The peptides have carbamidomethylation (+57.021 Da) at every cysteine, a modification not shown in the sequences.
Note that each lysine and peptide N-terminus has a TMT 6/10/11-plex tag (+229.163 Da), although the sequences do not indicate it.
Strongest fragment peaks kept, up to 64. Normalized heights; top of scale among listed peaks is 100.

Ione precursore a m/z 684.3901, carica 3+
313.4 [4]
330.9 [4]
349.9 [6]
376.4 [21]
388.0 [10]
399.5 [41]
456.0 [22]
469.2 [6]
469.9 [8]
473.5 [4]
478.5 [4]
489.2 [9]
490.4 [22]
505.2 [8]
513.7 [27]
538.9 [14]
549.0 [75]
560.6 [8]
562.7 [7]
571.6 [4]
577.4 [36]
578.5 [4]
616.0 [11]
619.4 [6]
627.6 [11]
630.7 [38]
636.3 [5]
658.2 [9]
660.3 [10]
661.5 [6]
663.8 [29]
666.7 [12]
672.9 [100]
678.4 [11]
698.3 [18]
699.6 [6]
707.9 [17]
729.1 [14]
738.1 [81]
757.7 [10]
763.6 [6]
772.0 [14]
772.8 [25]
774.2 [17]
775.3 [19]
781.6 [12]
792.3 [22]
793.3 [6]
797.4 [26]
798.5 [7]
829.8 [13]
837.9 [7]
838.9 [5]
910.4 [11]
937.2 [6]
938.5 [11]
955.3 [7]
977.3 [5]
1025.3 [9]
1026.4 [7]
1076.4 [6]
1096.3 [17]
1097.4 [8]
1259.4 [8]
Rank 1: QGVLAVIDAYNTSNK
Est. probability: 0.99
Could also be: none
Formula: C85[13C]8H153N21[15N]2O28 | Mass error: +1.0 ppm | Bonds covered: 8 of 14 | From protein: Laminin subunit alpha-1 (LAMA1, P25391) | Position in protein: 2398-2412 | Protein's organism: Homo sapiens | Precursor neutral mass: 2050.148 Da
Annotated peaks:
- 376.4: y1
- 490.4: y2
- 577.4: y3
- 792.3: y5
- 955.3: y6
- 478.5: y6^2
- 627.6: y9^2
- 698.3: b5
- 797.4: b6
- 399.5: b6^2
- 910.4: b7
- 456.0: b7^2
- 549.0: b9^2
- 630.7: b10^2
- 738.1: b12^2
- 781.6: b13^2
- 660.3: y4-H2O
- 775.3: y5-NH3
- 729.1: b12-H2O^2
- 513.7: y7^2 or b8^2
- 578.5: y3 13C
- 793.3: y5 13C
- 798.5: b6 13C

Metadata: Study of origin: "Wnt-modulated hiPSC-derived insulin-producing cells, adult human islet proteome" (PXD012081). The sample comes from Homo sapiens. Sample conditions: run type: fraction series; material: hiPSC-derived pancreatic endocrine cells and adult pancreatic islets (mixed in TMT pool); extract: basic pH reversed-phase peptide fraction. Protein digestion was performed with trypsin. Acquisition: CID on Orbitrap Fusion. Fragment tolerance: 0.5 m/z.